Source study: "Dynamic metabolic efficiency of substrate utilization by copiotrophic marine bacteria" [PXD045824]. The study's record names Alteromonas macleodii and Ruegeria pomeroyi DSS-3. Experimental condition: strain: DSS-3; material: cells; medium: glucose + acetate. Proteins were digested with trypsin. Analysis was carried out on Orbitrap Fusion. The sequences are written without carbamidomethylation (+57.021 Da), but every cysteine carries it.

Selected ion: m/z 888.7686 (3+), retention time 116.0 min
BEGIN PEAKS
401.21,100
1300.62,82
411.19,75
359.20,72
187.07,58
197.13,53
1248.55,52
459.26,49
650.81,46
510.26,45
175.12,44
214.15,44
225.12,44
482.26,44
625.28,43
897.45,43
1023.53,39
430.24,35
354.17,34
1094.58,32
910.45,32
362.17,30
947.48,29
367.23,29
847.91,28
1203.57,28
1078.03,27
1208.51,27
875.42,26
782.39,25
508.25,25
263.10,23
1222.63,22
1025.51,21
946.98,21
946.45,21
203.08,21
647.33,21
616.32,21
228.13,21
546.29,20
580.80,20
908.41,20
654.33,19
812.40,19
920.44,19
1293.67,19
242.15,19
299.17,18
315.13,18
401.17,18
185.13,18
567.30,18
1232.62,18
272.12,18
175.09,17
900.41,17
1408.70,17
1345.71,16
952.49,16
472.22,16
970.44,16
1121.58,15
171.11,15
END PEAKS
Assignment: [Gln->pyro-Glu]-QLEGVDFVVANTDAQALQQSHAPSR
Reliability: secure
Theoretical neutral mass: 2663.2940 Da
Precursor mass error: -3.7 ppm
Share of listed intensity explained: 58%
Bond coverage: 21 of 24
Organism: Ruegeria pomeroyi
Neutral mass: 2663.284 Da
Peak assignments: 411.19 = b4; 359.20 = y3; 187.07 = EG internal; 197.13 = a2; 510.26 = b5; 175.12 = y1; 214.15 = LQ-CO internal; 225.12 = b2; 482.26 = a5; 625.28 = b6; 897.45 = y17++; 1023.53 = y9; 430.24 = y4; 354.17 = b3; 1094.58 = y10; 910.45 = y8; 362.17 = VDF internal; 847.91 = y16++; 1078.03 = y20++; 782.39 = y7; 263.10 = DF internal; 1222.63 = y11; 946.98 = y18++; 647.33 = y12++; 654.33 = y6; 812.40 = y15++; 1293.67 = y12; 242.15 = LQ internal; 315.13 = DAQ internal; 401.17 = EGVD internal; 185.13 = AL internal; 567.30 = y5; 272.12 = GVD internal; 1408.70 = y13; 171.11 = VA internal